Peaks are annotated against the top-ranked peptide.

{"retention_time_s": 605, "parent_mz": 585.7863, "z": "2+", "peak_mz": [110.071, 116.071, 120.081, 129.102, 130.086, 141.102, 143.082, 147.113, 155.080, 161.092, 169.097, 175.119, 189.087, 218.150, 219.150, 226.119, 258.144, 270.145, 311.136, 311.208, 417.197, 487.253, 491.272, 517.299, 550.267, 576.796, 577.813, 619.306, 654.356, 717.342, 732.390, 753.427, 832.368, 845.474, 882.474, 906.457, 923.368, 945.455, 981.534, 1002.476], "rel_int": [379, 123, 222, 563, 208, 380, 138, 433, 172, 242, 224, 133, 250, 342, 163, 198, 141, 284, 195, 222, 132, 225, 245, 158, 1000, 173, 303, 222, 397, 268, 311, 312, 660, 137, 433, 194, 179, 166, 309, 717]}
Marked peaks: 147.113 is y1, 218.150 is y2, 487.253 is y5, 717.342 is y7, 832.368 is y8, 945.455 is y9, 1002.476 is y10, 550.267 is y11++, 169.097 is b2, 226.119 is b3, 129.102 is y1-H2O, 130.086 is y1-NH3, 141.102 is a2, 155.080 is int. PG
Match: APGIDTEGPDAK (confidence 99%)
Mods: none
Elemental formula: C49H79N13O20
Intensity explained: 48%
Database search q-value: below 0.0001
Precursor neutral mass: 1169.558 Da
Probably mixed in: STVEVHLEQK/2 at m/z 585.31, with 189.087 is b2, 417.197 is b4, 517.299 is y4, 654.356 is y5, 753.427 is y6, 882.474 is y7, 981.534 is y8

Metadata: The sample is from Scophthalmus maximus. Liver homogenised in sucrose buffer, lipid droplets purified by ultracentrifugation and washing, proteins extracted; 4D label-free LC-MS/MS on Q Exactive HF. Enzyme used for proteolysis: trypsin. The spectra come from Q Exactive HF, and fragmentation was by HCD.